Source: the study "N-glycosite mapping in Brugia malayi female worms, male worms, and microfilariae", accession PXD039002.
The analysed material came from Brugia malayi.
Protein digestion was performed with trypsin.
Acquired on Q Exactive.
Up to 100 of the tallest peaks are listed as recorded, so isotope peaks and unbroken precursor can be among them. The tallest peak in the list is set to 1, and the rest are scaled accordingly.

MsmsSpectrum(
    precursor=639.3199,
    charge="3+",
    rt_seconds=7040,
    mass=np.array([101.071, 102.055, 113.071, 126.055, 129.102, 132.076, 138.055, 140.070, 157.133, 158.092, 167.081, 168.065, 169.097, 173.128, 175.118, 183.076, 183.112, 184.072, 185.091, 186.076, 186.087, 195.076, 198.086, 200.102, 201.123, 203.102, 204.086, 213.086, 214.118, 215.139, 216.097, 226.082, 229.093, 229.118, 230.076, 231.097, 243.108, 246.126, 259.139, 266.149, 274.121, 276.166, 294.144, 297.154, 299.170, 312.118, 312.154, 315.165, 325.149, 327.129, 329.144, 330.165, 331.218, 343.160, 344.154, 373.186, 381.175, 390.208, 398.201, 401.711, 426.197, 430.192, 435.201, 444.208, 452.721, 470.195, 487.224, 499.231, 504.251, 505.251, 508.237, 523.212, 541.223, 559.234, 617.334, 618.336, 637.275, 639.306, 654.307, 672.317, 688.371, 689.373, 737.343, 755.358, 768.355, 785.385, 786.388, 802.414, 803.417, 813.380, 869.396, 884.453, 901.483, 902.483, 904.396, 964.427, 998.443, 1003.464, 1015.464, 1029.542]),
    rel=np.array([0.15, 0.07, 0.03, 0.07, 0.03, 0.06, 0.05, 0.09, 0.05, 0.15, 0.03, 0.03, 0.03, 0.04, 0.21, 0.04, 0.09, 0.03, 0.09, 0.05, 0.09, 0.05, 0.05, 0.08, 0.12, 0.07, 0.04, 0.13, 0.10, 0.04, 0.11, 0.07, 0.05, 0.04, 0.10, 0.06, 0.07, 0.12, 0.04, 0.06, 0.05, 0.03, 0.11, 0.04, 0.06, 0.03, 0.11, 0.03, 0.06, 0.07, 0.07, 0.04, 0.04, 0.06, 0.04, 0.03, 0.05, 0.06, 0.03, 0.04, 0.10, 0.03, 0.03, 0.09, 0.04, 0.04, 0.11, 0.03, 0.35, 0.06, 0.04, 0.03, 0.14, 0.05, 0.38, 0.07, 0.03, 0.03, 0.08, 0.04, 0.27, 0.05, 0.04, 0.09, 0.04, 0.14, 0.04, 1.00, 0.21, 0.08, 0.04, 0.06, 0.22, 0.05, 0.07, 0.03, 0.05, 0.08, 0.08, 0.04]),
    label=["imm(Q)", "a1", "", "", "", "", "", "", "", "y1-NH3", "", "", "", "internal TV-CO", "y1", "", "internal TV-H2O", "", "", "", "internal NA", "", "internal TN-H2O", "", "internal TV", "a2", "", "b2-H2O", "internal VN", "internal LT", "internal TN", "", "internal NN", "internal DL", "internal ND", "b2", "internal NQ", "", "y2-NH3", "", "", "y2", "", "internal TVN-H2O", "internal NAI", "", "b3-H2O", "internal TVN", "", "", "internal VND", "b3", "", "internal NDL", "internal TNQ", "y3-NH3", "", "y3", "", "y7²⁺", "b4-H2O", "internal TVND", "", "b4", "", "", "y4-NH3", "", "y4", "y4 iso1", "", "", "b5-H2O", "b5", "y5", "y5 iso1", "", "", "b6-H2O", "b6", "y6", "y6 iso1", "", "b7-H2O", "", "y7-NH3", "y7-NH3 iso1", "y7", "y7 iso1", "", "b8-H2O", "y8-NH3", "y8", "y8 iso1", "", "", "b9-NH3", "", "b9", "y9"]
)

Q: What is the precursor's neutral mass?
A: The value is 1914.938 Da, the product of (m/z − 1.00728) and 3.

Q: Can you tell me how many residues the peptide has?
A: 17 amino acid residues.

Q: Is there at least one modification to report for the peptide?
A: None.

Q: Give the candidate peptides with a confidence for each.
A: ETVNDLTNQVNAINNTR 99%

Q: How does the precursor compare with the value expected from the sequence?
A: Theoretical m/z = 639.3205, thus error = -0.9 ppm.

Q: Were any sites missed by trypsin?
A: Missed cleavages: none.